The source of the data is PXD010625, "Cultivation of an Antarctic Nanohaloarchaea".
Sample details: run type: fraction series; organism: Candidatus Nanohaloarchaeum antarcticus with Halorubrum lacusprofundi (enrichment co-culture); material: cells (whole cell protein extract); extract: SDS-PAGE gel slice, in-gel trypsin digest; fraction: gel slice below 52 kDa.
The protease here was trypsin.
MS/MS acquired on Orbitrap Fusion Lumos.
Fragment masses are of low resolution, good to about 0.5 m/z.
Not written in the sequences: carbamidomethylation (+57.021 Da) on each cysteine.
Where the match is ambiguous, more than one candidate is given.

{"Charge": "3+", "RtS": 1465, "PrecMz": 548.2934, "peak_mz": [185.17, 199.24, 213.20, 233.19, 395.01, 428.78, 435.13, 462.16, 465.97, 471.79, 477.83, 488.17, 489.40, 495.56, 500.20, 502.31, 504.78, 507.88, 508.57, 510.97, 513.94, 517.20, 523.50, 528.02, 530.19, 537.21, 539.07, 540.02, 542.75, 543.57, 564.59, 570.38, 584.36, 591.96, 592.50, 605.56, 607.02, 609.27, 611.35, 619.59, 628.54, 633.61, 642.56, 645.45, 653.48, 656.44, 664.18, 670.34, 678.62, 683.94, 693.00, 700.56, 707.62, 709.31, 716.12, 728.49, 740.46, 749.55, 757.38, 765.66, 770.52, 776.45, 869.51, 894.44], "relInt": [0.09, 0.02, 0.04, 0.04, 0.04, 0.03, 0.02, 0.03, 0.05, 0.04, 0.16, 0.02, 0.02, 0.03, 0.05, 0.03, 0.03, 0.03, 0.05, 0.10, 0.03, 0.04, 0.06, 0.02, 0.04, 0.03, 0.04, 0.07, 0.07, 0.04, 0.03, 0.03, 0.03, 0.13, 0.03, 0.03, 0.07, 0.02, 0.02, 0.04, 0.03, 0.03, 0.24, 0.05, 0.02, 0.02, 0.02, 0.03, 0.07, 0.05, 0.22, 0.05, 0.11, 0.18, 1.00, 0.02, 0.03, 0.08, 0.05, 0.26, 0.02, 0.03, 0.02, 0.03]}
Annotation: 645.45 [y5], 591.96 [y9(2+)], 642.56 [y10(2+)], 716.12 [y11(2+)], 477.83 [y11(3+)], 765.66 [y12(2+)], 510.97 [y12(3+)], 213.20 [b2], 869.51 [b7], 185.17 [a2]
Peptide matches:
#1 LVFTHDREQTIQR (confidence 0.99)
Mods: none
Theoretical neutral mass: 1641.8587 Da
Precursor error: -0.2 ppm
Explained intensity: 47%
Bonds covered: 6 of 12
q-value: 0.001
Measured neutral mass: 1641.858 Da
Stretches of unproven order: H5-R7, Q9-R13